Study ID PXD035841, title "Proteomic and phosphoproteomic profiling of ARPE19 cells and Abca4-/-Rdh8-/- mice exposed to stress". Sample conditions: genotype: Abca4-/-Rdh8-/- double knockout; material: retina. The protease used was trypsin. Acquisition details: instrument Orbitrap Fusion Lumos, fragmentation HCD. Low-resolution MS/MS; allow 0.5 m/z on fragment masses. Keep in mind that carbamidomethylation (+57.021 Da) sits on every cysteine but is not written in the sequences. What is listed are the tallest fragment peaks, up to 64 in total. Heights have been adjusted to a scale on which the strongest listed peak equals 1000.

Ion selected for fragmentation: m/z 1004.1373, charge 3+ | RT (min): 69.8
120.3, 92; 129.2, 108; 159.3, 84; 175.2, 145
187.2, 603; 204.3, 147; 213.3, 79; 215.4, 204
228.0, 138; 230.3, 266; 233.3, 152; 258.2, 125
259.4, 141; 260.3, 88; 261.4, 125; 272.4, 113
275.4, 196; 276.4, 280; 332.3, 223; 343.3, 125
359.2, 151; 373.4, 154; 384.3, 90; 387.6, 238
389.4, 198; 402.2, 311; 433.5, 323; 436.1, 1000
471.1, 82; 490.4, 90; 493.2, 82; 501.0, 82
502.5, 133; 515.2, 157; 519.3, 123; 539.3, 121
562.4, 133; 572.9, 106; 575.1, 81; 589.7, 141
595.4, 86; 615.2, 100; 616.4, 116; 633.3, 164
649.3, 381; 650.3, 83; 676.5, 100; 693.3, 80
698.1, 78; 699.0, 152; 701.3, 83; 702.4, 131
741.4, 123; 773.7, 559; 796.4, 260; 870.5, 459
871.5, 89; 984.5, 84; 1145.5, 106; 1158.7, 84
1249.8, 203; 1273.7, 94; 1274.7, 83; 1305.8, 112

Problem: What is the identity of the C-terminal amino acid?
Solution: Arginine (R).

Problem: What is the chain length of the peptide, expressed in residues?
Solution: 26 amino acid residues.

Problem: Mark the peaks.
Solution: y1 at 175.2 | y2 at 276.4 | y3 at 389.4 | y4 at 502.5 | y5 at 589.7 | y6 at 676.5 | y7 at 773.7 | y7 2+ at 387.6 | y8 at 870.5 | y8 2+ at 436.1 | y9 at 984.5 | y9 2+ at 493.2 | y10 2+ at 572.9 | y11 at 1273.7 | b5 at 633.3 | b8 2+ at 471.1 | y2-H2O at 258.2 | b5-NH3 at 616.4 | a4 at 490.4 | b2 or y2-NH3 at 259.4 | y8 isotope at 871.5 | y11 isotope at 1274.7

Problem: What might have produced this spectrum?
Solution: EEMQDAHVILNDITQECNPPSSLITR
Confidence: high, 90%

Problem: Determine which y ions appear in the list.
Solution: y1, y2, y3, y4, y5, y6, y7, y8, y9, y10 and y11.

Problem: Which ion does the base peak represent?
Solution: m/z 436.1 is labelled y8 2+, which refers to the last 8 residues (PPSSLITR), charge 2+.

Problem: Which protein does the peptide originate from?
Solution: Integrin-linked kinase-associated serine/threonine phosphatase 2C (Ilkap, Q8R0F6, Mus musculus), residues 119 to 144.